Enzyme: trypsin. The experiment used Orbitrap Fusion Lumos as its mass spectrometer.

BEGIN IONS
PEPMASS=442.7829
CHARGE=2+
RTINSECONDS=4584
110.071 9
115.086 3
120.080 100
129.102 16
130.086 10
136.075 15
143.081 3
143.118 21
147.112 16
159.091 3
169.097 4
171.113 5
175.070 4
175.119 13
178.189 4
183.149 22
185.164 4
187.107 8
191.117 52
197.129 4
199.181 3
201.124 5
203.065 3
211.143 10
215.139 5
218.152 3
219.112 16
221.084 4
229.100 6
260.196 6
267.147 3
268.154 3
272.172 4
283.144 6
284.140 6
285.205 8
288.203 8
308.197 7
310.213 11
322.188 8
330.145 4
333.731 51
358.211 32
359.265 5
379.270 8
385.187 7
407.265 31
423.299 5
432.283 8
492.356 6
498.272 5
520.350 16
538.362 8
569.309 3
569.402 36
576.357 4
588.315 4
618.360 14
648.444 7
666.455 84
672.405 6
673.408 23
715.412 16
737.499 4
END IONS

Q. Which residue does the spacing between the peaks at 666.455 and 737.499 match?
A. Observed difference: 71.044. Matching residue: alanine (A). Residue mass: 71.037.

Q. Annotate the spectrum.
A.
mz,ion
147.112,y1
260.196,y2
359.265,y3
569.402,y5
285.205,y5++
666.455,y6
333.731,y6++
737.499,y7
219.112,b2
129.102,y1-H2O
130.086,y1-NH3
191.117,a2
169.097,internal AP
183.149,internal PL-CO
211.143,internal PL
308.197,internal PPL
310.213,internal PLV
407.265,internal PPLV
423.299,internal PLVI
520.350,internal PPLVI
120.080,imm. F

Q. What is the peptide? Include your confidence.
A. FAPPLVIK, probability 0.99

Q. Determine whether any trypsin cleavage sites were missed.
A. Zero missed sites.

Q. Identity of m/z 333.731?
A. The ion at m/z 333.731 is y6++, corresponding to the last 6 residues (PPLVIK), charge 2+.